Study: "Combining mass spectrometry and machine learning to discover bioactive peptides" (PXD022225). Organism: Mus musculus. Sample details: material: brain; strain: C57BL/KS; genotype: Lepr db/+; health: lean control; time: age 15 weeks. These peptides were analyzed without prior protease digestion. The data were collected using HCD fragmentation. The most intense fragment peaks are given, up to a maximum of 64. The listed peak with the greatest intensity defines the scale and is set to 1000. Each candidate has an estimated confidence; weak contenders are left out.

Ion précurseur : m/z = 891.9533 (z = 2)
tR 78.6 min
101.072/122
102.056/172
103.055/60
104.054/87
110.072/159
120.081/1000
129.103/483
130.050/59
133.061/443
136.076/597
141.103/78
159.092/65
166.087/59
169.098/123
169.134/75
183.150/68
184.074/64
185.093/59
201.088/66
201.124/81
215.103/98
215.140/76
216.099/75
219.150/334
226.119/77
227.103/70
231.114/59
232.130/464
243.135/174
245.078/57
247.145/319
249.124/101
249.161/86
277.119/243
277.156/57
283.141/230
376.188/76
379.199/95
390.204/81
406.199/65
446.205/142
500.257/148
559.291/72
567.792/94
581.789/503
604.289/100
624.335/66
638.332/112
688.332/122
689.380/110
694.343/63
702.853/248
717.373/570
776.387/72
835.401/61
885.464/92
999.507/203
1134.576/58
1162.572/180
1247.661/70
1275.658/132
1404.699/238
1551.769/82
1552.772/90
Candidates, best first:
* TGRTGMLPANYIEFVN, probability 99%
PTMs: none; Theoretical neutral mass: 1781.8771 Da; Mass error: +8.4 ppm; Share of listed intensity explained: 81%; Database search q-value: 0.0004; Species: Mus musculus; Neutral mass: 1781.892 Da
Identified fragments:
imm(F) 120.081
imm(Y) 136.076
b7 717.373
b11++ 581.789
y2 232.130
y1 133.061
int(FV-CO) 219.150
int(FV) 247.145
b13++ 702.853
int(EF) 277.119
b13 1404.699
int(PAN) 283.141
b10 999.507
b11 1162.572
int(IE) 243.135
imm(E) 102.056
b10++ 500.257
int(PANY) 446.205
b12 1275.658
int(PA) 169.098
int(PANYIE) 688.332
b12++ 638.332
a7 689.380
int(EF-CO) 249.124
b6 604.289
y2-NH3 215.103
y3 379.199
b9 885.464
b14 iso1 1552.772
imm(M) 104.054
int(YI-CO) 249.161
b14 1551.769
int(IEF) 390.204
int(PA-CO) 141.103
int(IE-CO) 215.140
int(EFV) 376.188
int(PANYI) 559.291
b14++ 776.387
a12 1247.661
int(YIE) 406.199
b13-NH3++ 694.343
a11 1134.576
int(YI) 277.156